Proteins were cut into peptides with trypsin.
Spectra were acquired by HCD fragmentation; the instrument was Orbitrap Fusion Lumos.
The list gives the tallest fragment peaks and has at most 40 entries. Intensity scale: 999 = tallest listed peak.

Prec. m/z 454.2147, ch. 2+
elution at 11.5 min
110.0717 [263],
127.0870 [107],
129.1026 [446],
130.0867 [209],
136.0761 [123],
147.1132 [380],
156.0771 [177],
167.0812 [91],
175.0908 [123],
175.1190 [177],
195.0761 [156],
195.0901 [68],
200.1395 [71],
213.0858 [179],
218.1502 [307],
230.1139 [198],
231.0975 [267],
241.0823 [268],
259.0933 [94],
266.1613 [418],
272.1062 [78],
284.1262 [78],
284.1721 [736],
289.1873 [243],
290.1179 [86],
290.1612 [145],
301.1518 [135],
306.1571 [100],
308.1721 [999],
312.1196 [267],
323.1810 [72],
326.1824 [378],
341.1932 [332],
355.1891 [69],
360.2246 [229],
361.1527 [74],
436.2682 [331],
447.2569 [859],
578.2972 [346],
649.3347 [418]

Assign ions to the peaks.
m/z 129.1026: y1-H2O
m/z 130.0867: y1-NH3
m/z 147.1132: y1
m/z 200.1395: y2-H2O
m/z 218.1502: y2
m/z 230.1139: internal SAA
m/z 231.0975: a2
m/z 241.0823: b2-H2O
m/z 259.0933: b2
m/z 272.1062: internal AMS-H2O
m/z 289.1873: y3
m/z 290.1179: internal AMS
m/z 301.1518: internal SAAA
m/z 312.1196: b3-H2O
m/z 360.2246: y4
m/z 361.1527: internal AMSA
m/z 447.2569: y5
m/z 578.2972: y6
m/z 649.3347: y7

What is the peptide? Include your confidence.
EEAMSAAAK
Match confidence: high